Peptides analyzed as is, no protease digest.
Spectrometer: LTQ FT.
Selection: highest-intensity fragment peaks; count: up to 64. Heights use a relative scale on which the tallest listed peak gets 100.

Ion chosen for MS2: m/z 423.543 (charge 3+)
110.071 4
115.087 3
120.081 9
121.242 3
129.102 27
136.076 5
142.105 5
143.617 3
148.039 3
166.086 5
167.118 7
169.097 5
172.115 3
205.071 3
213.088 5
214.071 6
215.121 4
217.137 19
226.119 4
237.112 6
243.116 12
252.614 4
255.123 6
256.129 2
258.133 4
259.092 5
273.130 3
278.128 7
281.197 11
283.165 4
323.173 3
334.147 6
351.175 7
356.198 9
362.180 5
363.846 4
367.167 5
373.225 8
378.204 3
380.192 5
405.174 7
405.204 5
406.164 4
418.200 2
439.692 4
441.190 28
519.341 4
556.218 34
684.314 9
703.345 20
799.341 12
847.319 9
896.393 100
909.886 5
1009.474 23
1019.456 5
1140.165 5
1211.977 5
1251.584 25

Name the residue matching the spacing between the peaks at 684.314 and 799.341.
Gap 115.027: aspartate (D), residue mass 115.027.

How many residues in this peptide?
It contains 10 residues.

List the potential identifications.
1) KMLPDKDCRY, 0.99

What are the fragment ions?
immonium Y = 136.076 | int(PD) = 213.088 | b2-NH3 = 243.116 | y5-NH3 2+ = 334.147 | b3-NH3 = 356.198 | b3 = 373.225 | y7-H2O 2+ = 439.692 | y3 = 441.190 | y4 = 556.218 | y5 = 684.314 | y6 = 799.341 | y7 = 896.393 | y8 = 1009.474

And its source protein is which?
Cofilin-1 (CFL1, P23528), residues 73 to 82.

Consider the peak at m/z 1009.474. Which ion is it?
Peak m/z 1009.474 -> y8: the last 8 residues (LPDKDCRY), charge 1+.

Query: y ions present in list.
y3, y4, y5, y6, y7 and y8.